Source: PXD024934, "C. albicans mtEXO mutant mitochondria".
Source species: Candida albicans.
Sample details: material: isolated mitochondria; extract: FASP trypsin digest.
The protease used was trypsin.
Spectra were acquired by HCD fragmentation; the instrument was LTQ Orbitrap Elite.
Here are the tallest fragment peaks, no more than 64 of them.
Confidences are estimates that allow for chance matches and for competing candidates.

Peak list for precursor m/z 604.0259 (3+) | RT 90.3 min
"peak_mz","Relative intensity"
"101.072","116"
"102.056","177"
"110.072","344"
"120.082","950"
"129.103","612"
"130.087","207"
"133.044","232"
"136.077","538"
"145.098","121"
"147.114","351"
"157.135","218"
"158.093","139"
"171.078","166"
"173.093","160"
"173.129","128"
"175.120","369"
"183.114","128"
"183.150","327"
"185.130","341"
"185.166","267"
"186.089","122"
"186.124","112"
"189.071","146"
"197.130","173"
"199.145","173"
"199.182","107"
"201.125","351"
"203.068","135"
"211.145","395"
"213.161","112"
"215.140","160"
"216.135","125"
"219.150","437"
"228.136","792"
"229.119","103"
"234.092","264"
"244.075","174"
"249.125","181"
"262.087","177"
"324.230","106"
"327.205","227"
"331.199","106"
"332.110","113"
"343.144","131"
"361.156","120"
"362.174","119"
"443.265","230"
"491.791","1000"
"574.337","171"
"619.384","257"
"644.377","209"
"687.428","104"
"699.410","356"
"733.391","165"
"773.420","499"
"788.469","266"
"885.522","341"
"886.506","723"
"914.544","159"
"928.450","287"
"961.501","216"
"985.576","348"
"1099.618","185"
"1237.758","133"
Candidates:
1. C(cam)TVVLPIISKPVVQEK [90%]
Elemental formula: C82H144N20O23S | Theoretical neutral mass: 1809.0434 Da | From protein: L-serine ammonia-lyase (CHA1, A0A1D8PGA8) | Residues: 100-115 | Organism: Candida albicans | Order not fixed by the main ion series: C1-T2, V4-L5, P6-I8, S9-K10, P11-E15
Assigned peaks: [(129.10, "y1-H2O+"), (699.41, "y6+"), (147.11, "y1+"), (234.09, "a2+"), (619.38, "y11++"), (133.04, "a1+"), (130.09, "y1-NH3+"), (102.06, "Imm-E"), (262.09, "b2+"), (244.08, "b2-H2O+"), (914.54, "y8+"), (1237.76, "y11+"), (343.14, "b3-H2O+"), (361.16, "b3+"), (101.07, "Imm-Q")]